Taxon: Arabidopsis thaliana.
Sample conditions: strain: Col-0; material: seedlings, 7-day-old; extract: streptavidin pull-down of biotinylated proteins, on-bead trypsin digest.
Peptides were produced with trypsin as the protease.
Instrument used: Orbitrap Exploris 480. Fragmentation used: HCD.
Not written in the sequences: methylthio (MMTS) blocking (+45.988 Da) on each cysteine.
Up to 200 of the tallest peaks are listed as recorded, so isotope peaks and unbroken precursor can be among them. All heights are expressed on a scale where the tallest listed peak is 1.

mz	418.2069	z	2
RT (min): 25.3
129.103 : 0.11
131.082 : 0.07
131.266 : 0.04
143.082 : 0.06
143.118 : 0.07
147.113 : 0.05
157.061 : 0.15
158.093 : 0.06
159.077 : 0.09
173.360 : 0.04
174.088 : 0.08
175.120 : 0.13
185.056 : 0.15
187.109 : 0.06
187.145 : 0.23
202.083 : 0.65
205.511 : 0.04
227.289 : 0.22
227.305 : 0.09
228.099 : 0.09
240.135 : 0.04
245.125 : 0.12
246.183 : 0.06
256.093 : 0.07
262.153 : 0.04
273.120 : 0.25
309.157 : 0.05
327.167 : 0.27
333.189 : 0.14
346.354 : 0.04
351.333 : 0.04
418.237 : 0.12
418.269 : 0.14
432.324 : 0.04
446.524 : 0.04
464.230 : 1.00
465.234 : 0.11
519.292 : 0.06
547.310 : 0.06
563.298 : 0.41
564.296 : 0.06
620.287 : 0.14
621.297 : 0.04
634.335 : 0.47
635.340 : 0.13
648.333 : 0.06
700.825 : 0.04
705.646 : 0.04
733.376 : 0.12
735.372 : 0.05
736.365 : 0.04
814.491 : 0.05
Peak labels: 131.08 (int(AS-CO)); 158.09 (y1-NH3); 159.08 (int(AS)); 174.09 (a2); 175.12 (y1); 185.06 (b2-NH3); 202.08 (b2); 245.13 (a3); 256.09 (b3-NH3); 262.15 (y2); 273.12 (b3); 309.16 (y6-NH3²⁺); 333.19 (y3); 464.23 (y4); 465.23 (y4 iso1); 563.30 (y5); 564.30 (y5 iso1); 634.34 (y6); 635.34 (y6 iso1)
Leading candidate: SNAVMASR - 0.99
Modified residues: none; Elemental formula: C32H58N12O12S; Precursor mass error: -3.0 ppm; Explained intensity: 60%; Backbone bonds with an ion: 6 of 7; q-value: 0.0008; Observed mass: 834.399 Da